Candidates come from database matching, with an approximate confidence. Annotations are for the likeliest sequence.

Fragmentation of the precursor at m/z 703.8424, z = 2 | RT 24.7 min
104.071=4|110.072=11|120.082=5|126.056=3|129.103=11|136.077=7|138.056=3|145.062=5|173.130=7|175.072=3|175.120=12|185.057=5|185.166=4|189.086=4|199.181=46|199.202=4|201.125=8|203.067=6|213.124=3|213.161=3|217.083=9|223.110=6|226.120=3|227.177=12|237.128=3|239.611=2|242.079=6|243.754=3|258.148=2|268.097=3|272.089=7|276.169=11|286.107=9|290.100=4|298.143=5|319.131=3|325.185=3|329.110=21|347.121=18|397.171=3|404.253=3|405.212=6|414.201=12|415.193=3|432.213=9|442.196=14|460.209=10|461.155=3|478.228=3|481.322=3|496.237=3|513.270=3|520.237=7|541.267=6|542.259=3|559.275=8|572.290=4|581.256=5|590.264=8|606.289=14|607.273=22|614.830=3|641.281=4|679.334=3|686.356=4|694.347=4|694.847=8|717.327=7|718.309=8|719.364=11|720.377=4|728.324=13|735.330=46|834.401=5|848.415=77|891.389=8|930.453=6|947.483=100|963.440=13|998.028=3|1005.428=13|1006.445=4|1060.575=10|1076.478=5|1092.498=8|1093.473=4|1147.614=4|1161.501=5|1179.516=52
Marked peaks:
* 175.120 = y1
* 276.169 = y2
* 405.212 = y3
* 520.237 = y4
* 607.273 = y5
* 735.330 = y6
* 848.415 = y7
* 947.483 = y8
* 1060.575 = y9
* 1147.614 = y10
* 145.062 = b2
* 347.121 = b4
* 460.209 = b5
* 559.275 = b6
* 717.327 = y6-H2O
* 718.309 = y6-NH3
* 930.453 = y8-NH3
* 242.079 = b3-H2O
* 329.110 = b4-H2O
* 442.196 = b5-H2O
* 541.267 = b6-H2O
* 432.213 = a5
* 694.847 = p-H2O^2+
* 173.130 = int. SI-CO
* 175.072 = int. SD-CO
* 185.057 = int. SD-H2O
* 185.166 = int. IV-CO
* 201.125 = int. SI
* 203.067 = int. SD
* 213.161 = int. IV
* 272.089 = int. SDS-H2O
* 290.100 = int. SDS
Best match: GSDSIVIQSDETR
Confidence in the match: high, 99%
PTMs: none
Elemental formula: C56H95N17O25
Mass error: +1.2 ppm
Bond coverage: 11 of 12
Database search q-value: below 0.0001
Neutral mass: 1405.670 Da

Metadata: Material from Saccharomyces cerevisiae was analysed. The sample: material: mitochondria; method: Orbitrap Exploris 480, DDA positive mode. The enzyme used for digestion was trypsin.